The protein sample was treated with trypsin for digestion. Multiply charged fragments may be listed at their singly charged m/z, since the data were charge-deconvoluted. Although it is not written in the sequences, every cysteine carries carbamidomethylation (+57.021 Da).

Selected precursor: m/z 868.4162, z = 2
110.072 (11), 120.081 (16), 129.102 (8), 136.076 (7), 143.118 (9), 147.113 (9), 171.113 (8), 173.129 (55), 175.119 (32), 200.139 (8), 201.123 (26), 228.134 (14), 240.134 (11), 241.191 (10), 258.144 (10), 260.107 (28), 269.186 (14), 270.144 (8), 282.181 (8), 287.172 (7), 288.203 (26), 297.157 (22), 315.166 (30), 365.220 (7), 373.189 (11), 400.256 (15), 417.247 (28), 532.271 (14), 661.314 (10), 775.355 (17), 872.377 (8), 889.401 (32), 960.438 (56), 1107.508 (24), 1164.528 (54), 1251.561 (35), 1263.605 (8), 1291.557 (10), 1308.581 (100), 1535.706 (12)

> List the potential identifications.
{"SLGGLGSGFANNEDELR": "confident"}

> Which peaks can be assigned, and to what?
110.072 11 ?
120.081 16 immonium F
129.102 8 ?
136.076 7 ?
143.118 9 internal-LG-CO
147.113 9 ?
171.113 8 internal-LG
173.129 55 a2+
175.119 32 y1+
200.139 8 ?
201.123 26 b2+
228.134 14 internal-LGG
240.134 11 b3-H2O+
241.191 10 ?
258.144 10 b3+
260.107 28 ?
269.186 14 ?
270.144 8 ?
282.181 8 ?
287.172 7 a4+
288.203 26 y2+
297.157 22 b4-H2O+
315.166 30 b4+
365.220 7 ?
373.189 11 ?
400.256 15 ?
417.247 28 y3+
532.271 14 y4+
661.314 10 y5+
775.355 17 y6+
872.377 8 y7-NH3+
889.401 32 y7+
960.438 56 y8+
1107.508 24 y9+
1164.528 54 y10+
1251.561 35 y11+
1263.605 8 ?
1291.557 10 y12-NH3+
1308.581 100 y12+
1535.706 12 y15+

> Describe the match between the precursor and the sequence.
theoretical_mz=868.4159; error=+0.3 ppm.